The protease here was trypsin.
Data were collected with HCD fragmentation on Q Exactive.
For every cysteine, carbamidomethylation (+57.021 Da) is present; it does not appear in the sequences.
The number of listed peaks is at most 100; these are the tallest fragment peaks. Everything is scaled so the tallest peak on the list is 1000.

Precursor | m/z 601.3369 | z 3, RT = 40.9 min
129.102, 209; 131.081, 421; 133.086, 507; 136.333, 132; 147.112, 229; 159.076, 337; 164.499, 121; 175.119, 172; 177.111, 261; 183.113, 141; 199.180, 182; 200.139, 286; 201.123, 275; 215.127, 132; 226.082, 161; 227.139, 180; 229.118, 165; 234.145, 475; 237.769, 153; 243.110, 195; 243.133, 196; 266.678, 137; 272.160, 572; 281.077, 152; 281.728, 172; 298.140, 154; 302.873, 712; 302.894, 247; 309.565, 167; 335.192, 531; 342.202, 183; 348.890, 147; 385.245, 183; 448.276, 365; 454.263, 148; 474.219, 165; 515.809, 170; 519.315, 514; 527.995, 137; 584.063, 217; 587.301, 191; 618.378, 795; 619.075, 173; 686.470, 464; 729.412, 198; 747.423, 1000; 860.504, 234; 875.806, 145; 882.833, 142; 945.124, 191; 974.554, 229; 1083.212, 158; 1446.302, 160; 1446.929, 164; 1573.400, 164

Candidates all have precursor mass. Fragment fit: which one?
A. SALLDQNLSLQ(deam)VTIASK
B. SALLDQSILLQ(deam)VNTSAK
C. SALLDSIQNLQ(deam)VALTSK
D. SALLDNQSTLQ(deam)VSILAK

C - SALLDSIQNLQ(deam)VALTSK. b and y ions matched: 9 for A, 5 for B, 13 for C and 4 for D.

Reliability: 99%
Annotation: [(747.423, "y7"), (618.378, "y6"), (272.160, "b3"), (335.192, "y3"), (519.315, "y5"), (234.145, "y2"), (131.081, "a2"), (448.276, "y4"), (159.076, "b2"), (201.123, "SI internal"), (860.504, "y8"), (147.112, "y1"), (974.554, "y9"), (129.102, "y1-H2O"), (729.412, "y7-H2O"), (243.133, "LQ(deam) internal"), (243.110, "QN internal"), (587.301, "b6"), (385.245, "b4"), (342.202, "LLD internal"), (229.118, "LD internal"), (183.113, "SI-H2O internal")]